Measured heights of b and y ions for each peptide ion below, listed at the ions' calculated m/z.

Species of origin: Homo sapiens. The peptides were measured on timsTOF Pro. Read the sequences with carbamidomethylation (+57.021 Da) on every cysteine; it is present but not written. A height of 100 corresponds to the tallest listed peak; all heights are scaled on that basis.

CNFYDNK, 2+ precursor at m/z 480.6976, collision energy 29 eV
261.156[100] y2+
275.081[81] b2+
376.183[61] y3+
422.149[52] b3+
539.246[96] y4+
686.314[53] y5+
800.357[60] y6+

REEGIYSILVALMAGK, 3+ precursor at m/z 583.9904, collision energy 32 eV
275.171[65] y3+
406.212[44] y4+
418.201[95] b7++
472.215[96] b4+
519.296[96] y5+
585.299[100] b5+
590.333[93] y6+
689.401[76] y7+
748.362[9] b6+
802.486[67] y8+
835.394[47] b7+
948.479[52] b8+
1061.563[85] b9+

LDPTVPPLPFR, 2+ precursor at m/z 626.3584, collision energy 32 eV
419.240[81] y3+
427.219[11] b4+
526.287[58] b5+
532.324[28] y4+
629.377[100] y5+
726.430[72] y6+
825.498[50] y7+
926.546[12] y8+
930.529[33] b9+
1023.599[38] y9+

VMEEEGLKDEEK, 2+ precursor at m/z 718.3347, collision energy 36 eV
360.159[82] b3+
405.198[65] y3+
520.225[58] y4+
675.265[64] b6+
761.404[51] y6+
818.425[79] y7+
947.468[100] y8+
1076.511[30] y9+
1160.514[29] b10+
1205.553[47] y10+
1289.557[39] b11+
1336.594[29] y11+